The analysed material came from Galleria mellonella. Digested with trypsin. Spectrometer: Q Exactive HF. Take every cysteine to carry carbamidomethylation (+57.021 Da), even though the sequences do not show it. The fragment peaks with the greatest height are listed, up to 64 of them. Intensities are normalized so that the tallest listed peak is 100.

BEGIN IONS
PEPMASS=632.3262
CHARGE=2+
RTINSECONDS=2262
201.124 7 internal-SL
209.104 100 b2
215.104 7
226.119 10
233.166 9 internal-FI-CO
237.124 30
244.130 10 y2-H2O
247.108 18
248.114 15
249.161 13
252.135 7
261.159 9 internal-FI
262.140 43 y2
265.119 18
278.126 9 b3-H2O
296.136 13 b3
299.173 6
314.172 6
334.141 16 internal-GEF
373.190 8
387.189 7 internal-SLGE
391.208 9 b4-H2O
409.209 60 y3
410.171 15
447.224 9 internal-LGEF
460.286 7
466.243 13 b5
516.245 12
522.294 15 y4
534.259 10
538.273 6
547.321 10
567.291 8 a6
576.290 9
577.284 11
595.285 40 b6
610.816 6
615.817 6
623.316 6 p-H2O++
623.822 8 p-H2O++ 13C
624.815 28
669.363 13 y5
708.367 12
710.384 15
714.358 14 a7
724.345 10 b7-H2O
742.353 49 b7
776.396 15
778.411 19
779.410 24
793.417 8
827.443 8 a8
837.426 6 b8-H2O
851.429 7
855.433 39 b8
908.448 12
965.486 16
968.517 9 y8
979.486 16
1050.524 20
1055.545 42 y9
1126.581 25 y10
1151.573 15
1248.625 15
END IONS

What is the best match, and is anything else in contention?
#1 HASLGEFIFDK | secure

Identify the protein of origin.
Ferritin (LOC113510018, A0A6J1W8Q2), residues 194 to 204 (other genes whose proteins hold it: 1).